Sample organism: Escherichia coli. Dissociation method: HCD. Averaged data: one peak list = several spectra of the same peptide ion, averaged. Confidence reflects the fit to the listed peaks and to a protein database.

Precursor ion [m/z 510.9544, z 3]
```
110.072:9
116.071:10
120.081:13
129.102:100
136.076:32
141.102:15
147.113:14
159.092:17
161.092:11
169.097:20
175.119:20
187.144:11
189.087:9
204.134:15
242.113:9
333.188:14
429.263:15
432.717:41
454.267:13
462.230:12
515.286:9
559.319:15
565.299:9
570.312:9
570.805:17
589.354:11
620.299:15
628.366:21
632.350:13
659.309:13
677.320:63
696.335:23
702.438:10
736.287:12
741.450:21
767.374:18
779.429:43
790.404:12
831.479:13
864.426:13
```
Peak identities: 175.119 y1 | 462.230 y4 | 620.299 y6 | 677.320 y7 | 790.404 y8 | 628.366 b6 | 741.450 b7 | 659.309 y7-H2O | 189.087 a2
Leading candidate: TDKIAVLLGGTSAER (very likely)
Molecular formula: C65H115N19O23
Share of listed intensity explained: 25%
Cleavages seen: 6 of 14
Protein match: D-alanine--D-alanine ligase B (ddlB, P07862)